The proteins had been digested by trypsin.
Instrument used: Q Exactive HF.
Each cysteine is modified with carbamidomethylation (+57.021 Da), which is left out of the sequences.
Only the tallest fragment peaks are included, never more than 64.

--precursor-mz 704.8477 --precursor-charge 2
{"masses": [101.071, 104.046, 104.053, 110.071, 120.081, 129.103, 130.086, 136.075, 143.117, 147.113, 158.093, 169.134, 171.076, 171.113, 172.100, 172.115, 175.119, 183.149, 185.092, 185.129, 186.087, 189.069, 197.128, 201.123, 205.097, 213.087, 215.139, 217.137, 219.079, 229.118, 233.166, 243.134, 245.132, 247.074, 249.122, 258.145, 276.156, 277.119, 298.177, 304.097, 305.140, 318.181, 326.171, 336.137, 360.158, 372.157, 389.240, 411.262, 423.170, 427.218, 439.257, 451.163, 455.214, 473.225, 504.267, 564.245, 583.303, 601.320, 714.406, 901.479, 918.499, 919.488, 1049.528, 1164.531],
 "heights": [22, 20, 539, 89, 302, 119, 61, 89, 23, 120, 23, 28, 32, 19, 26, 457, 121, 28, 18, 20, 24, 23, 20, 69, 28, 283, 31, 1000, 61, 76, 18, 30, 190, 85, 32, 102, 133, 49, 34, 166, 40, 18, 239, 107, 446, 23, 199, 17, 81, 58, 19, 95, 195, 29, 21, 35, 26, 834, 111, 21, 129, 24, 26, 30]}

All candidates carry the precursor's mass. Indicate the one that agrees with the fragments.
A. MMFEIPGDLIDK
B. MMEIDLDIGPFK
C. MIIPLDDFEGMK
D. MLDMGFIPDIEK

Final answer: D, MLDMGFIPDIEK. Matched b and y ions: 1 for A, 1 for B, 2 for C and 10 for D.

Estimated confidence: firm
Fragment assignments: 104.053 imm(M), 120.081 imm(F), 129.103 y1-H2O, 130.086 y1-NH3, 147.113 y1, 185.092 int. PD-CO, 189.069 int. MG, 201.123 int. LD-CO, 205.097 int. GF, 213.087 int. PD, 215.139 int. IE-CO, 217.137 a2, 219.079 int. DM-CO, 229.118 int. LD, 243.134 int. IE, 245.132 b2, 247.074 int. DM, 258.145 y2-H2O, 276.156 y2, 304.097 int. DMG, 318.181 int. GFI, 326.171 int. IPD, 336.137 int. MGF, 360.158 b3, 389.240 y3, 439.257 int. IPDI, 451.163 int. DMGF, 455.214 int. PDIE, 504.267 y4, 583.303 y5-H2O, 601.320 y5, 714.406 y6, 918.499 y8, 1049.528 y9